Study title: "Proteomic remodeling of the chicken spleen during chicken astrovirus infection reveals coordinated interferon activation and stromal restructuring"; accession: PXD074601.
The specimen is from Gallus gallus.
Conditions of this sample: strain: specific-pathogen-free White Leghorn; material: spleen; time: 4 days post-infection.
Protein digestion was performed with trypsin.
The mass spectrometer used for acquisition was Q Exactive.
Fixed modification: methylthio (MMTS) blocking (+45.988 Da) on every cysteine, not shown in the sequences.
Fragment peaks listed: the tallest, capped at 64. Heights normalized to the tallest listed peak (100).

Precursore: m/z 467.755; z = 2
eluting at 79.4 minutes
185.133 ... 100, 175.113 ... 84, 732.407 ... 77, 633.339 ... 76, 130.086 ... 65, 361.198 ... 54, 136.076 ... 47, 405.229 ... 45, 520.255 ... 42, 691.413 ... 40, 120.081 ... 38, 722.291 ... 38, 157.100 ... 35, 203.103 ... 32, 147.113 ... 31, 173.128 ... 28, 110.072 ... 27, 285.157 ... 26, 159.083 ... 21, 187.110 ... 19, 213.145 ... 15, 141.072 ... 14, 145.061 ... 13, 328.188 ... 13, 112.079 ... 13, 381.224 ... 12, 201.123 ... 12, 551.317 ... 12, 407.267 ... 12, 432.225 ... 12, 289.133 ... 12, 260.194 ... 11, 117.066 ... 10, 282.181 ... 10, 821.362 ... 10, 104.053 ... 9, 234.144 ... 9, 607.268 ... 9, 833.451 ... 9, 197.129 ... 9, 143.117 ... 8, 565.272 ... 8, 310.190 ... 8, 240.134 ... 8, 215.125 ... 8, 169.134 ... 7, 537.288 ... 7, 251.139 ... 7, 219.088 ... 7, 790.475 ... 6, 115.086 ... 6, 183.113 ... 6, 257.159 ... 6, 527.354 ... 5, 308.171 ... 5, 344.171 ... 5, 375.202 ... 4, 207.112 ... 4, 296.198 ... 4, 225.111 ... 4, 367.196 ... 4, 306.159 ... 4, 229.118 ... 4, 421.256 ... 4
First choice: TTVLDVMR [high, 99%]
Modifications: none; Calculated monoisotopic mass: 933.4954 Da; Explained intensity: 25%; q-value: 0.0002; From protein: Tubulin gamma chain (TUBG1, A0A8V0ZQB5); Taxon: Gallus gallus; Measured neutral mass: 933.495 Da; Residues whose order the peaks leave open: M7-R8
Peak annotations: y6 732.407, y5 633.339, y3 405.229, y4 520.255, b2 203.103, internal VLD 328.188, y2-NH3 289.133, Imm-M 104.053, y7 833.451, y5-H2O++ 308.171, y2 306.159